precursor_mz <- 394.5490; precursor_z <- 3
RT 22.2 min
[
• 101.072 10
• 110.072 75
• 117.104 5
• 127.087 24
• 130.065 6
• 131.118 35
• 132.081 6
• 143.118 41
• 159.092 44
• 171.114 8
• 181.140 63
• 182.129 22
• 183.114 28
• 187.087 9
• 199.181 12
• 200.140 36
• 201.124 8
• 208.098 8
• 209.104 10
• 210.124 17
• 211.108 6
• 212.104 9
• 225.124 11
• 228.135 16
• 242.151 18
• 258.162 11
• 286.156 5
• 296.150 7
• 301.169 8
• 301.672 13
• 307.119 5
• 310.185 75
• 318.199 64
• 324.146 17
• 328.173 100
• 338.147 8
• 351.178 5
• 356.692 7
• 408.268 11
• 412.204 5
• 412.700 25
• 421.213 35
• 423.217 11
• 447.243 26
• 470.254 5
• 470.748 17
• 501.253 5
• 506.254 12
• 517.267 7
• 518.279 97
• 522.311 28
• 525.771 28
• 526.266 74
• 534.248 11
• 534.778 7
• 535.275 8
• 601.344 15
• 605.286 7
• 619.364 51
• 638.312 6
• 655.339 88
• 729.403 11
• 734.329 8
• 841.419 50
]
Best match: IQVWHAEHR(+6.02) (0.99)
Mods: a heavy SILAC label on R9
Chemical formula: C47[13C]6H78N18O13
Calculated monoisotopic mass: 1180.6197 Da
Matched intensity: 66%
Bond coverage: 8 of 8
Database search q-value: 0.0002
Organism: Homo sapiens
Precursor neutral mass: 1180.625 Da
Order not fixed by the main ion series: none
Labelled peaks:
imm. Q: 101.072
imm. H: 110.072
imm. W: 159.092
y1: 181.140
internal-QV-CO: 200.140
internal-HA: 209.104
b2-NH3: 225.124
internal-QV: 228.135
b2: 242.151
internal-VW-CO: 258.162
internal-VW: 286.156
internal-WH-CO: 296.150
y2-NH3: 301.169
y2: 318.199
internal-WH: 324.146
y5^2: 328.173
internal-HAE: 338.147
y6-H2O^2: 412.204
y6-NH3^2: 412.700
y6^2: 421.213
internal-VWH: 423.217
y3: 447.243
y7^2: 470.748
b8^2: 501.253
y4: 518.279
y8-H2O^2: 525.771
y8-NH3^2: 526.266
y8^2: 534.778
y8^2+i: 535.275
y5-NH3: 638.312
y5: 655.339
y6: 841.419

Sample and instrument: The sample under study is from Homo sapiens. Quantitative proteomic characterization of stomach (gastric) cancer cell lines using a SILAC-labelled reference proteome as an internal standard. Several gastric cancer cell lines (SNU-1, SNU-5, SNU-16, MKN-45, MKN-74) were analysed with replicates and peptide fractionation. Recorded for this sample: strain: SNU-16; material: cells; health: stomach cancer; fraction: fraction 6. The enzyme used for digestion was trypsin. The mass spectrometer used was Q Exactive, with HCD as the fragmentation method.